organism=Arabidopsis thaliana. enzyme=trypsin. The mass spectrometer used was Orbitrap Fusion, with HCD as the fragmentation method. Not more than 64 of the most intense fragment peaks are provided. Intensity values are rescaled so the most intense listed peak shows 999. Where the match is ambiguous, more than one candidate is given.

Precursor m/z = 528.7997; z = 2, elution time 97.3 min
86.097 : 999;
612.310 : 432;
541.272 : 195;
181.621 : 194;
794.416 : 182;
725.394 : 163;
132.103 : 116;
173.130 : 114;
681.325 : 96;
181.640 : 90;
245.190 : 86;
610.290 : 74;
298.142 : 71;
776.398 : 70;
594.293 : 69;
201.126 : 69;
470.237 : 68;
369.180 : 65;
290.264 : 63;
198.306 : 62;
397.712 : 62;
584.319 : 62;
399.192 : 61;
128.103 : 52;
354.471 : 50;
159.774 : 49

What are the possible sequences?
{"TPAEAAAISIL": "99%"}

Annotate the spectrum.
{"86.097": "Imm-L/I", "132.103": "y1", "173.130": "internal IS-CO", "201.126": "internal IS", "245.190": "y2", "298.142": "internal PAE", "369.180": "internal PAEA", "399.192": "b4", "470.237": "b5", "541.272": "b6", "594.293": "b7-H2O", "612.310": "b7", "725.394": "b8", "794.416": "b9-H2O"}

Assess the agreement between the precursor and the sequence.
Computed m/z 528.8004, giving -1.4 ppm error.